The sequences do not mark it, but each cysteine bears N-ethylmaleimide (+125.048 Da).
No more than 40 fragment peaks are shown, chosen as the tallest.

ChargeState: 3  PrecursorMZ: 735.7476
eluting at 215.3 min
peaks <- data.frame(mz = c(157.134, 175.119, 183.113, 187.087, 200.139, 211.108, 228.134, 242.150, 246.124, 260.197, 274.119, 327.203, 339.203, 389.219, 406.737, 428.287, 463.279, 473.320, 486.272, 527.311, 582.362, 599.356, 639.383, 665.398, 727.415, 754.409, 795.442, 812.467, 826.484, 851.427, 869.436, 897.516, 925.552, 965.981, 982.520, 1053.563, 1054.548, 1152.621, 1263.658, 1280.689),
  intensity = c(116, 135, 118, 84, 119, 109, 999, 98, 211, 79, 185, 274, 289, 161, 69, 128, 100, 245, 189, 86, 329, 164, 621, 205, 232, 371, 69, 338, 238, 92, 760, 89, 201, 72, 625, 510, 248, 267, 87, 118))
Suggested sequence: LNVPLQFIQVALDDGPGPAIK (prob. 99%)
Elemental formula: C102H165N25O29; Error: +0.2 ppm; Protein: Probable ubiquitin carboxyl-terminal hydrolase FAF (faf, P55824); Protein positions: 2289-2309; Taxon: Drosophila melanogaster; Measured neutral mass: 2204.221 Da
Peak labels: a(2)+ 200.139 | b(2)-NH3+ 211.108 | b(2)+ 228.134 | LQ internal 242.150 | y(2)+ 260.197 | b(3)+ 327.203 | PLQ internal 339.203 | LQF internal 389.219 | y(4)+ 428.287 | PLQF internal 486.272 | y(6)+ 582.362 | PLQFI internal 599.356 | y(7)+ 639.383 | b(6)+ 665.398 | PLQFIQ internal 727.415 | y(8)+ 754.409 | b(7)-NH3+ 795.442 | b(7)+ 812.467 | y(9)-H2O+ 851.427 | y(9)+ 869.436 | b(8)+ 925.552 | y(10)+ 982.520 | y(11)+ 1053.563 | y(12)+ 1152.621 | y(13)-NH3+ 1263.658 | y(13)+ 1280.689

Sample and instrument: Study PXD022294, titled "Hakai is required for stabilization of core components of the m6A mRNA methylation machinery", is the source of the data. organism=Drosophila melanogaster. Conditions of this sample: strain: S2R+; material: cells; genotype: control knockdown (lacZ dsRNA). The proteins had been digested by trypsin. Mass spectrometer: Q Exactive Plus. Fragmentation method: HCD.